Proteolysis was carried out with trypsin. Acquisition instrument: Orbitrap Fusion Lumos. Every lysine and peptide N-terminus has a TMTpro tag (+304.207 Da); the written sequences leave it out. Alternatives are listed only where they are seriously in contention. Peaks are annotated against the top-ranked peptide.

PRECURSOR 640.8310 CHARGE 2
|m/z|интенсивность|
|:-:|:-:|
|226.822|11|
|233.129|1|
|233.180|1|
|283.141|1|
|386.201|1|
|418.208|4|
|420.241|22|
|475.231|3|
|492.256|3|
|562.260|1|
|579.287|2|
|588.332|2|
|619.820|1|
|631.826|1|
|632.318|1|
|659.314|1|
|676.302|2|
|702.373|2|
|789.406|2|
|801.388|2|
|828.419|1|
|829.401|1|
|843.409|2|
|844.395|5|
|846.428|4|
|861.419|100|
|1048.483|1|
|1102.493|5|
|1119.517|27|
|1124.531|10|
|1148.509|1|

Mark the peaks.
492.256 [y4]; 579.287 [y5 +S]; 861.419 [y8 +PAN]; 420.241 [b1 +D]; 588.332 [b3 +PA]; 702.373 [b4 +N]; 789.406 [b5 +S]; 846.428 [b6 +G]; 418.208 [y3-NH3]; 475.231 [y4-NH3]; 562.260 [y5-NH3]; 676.302 [y6-NH3]; 843.409 [y8-H2O]; 844.395 [y8-NH3]; 828.419 [b6-H2O]; 829.401 [b6-NH3]; 631.826 [prec-H2O^2+]; 632.318 [prec-NH3^2+]; 283.141 [int(PAN)]

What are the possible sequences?
DPANSGPYR (confidence 99%)

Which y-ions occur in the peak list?
y4, y5 and y8.

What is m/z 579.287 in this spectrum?
m/z 579.287 is due to y5, that is, the last 5 residues (SGPYR), charge 1+.

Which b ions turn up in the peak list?
b1, b3, b4, b5 and b6.